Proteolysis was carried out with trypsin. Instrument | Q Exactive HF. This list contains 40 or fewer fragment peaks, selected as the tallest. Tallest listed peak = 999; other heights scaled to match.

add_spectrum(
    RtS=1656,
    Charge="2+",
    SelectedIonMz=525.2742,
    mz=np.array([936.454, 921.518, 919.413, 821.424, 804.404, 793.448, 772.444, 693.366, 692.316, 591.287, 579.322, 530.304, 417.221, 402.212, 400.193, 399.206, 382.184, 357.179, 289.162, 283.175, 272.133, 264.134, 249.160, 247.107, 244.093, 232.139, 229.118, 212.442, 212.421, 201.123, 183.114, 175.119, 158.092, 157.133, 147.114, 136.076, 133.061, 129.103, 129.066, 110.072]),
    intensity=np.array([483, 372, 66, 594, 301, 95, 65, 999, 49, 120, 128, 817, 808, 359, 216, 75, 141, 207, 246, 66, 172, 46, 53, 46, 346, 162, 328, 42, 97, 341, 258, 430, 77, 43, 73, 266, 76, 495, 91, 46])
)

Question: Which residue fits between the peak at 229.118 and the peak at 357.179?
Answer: They sit 128.061 apart, and that matches glutamine (Q) (residue mass 128.059).

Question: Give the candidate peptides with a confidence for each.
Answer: LDQYIQNR
Estimated probability: 99%
Lower-ranked matches: none

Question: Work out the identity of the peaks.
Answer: {"693.366": "y5", "530.304": "y4", "417.221": "y3", "821.424": "y6", "936.454": "y7", "175.119": "y1", "244.093": "int(DQ)", "201.123": "a2", "229.118": "b2", "804.404": "y6-NH3", "136.076": "imm Y", "289.162": "y2", "400.193": "y3-NH3", "357.179": "b3", "272.133": "y2-NH3", "158.092": "y1-NH3", "399.206": "y3-H2O"}

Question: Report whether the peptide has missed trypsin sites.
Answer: No missed cleavages.

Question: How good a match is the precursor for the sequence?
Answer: Taking 525.2724 as the calculated m/z, the error equals +3.5 ppm.

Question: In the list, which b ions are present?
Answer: b2 and b3.

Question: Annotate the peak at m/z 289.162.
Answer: The signal at m/z 289.162 corresponds to y2, namely the last 2 residues (NR), charge 1+.